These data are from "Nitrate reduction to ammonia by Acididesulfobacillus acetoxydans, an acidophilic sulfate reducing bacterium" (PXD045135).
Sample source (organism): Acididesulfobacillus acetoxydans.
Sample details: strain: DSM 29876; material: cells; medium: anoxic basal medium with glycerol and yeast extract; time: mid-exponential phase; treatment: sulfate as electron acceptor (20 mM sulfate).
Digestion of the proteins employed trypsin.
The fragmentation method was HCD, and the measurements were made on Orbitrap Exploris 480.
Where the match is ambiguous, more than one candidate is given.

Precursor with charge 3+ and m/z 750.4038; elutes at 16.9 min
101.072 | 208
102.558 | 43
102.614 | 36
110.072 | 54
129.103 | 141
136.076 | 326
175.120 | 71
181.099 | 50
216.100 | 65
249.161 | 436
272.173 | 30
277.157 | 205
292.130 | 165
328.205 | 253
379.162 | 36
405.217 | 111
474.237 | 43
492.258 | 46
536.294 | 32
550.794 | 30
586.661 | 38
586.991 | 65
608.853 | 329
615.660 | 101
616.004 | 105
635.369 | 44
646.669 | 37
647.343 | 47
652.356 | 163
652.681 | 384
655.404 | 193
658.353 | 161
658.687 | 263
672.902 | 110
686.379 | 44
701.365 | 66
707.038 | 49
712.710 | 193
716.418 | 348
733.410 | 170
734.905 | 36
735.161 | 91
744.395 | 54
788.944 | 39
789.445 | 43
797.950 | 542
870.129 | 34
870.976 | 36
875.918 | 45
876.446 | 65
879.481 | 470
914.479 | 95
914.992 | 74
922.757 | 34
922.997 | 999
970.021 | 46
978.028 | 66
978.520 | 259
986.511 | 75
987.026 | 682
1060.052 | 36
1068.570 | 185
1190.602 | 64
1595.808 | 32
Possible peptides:
1. IYQSYYSKPVHLDQRVPR, 99%
Modified residues: none
Formula: C103H157N29O28
Calculated mass: 2248.1753 Da
Bonds covered: 11 of 17
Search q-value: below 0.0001
Order taken from the database: P9-D13, Q14-V16
Peak assignments: imm. Q at 101.072, imm. H at 110.072, imm. Y at 136.076, y(1) at 175.120, int QS at 216.100, a(2) at 249.161, y(2) at 272.173, b(2) at 277.157, int YQ at 292.130, y(5)^2+ at 328.205, int YQS at 379.162, b(3) at 405.217, b(4)-H2O at 474.237, y(10)^2+ at 608.853, y(5) at 655.404, y(16)^3+ at 658.353, y(16)^3+ iso1 at 658.687, y(11)^2+ at 672.902, y(17)^3+ at 712.710, y(12)^2+ at 716.418, precursor-H2O^3+ at 744.395, y(13)-H2O^2+ at 788.944, y(13)-H2O^2+ iso1 at 789.445, y(13)^2+ at 797.950, y(14)-NH3^2+ at 870.976, y(14)^2+ at 879.481, y(15)-NH3^2+ at 914.479, y(15)^2+ at 922.997, y(16)-H2O^2+ at 978.028, y(16)-NH3^2+ at 978.520, y(16)^2+ at 987.026, y(17)-NH3^2+ at 1060.052, y(17)^2+ at 1068.570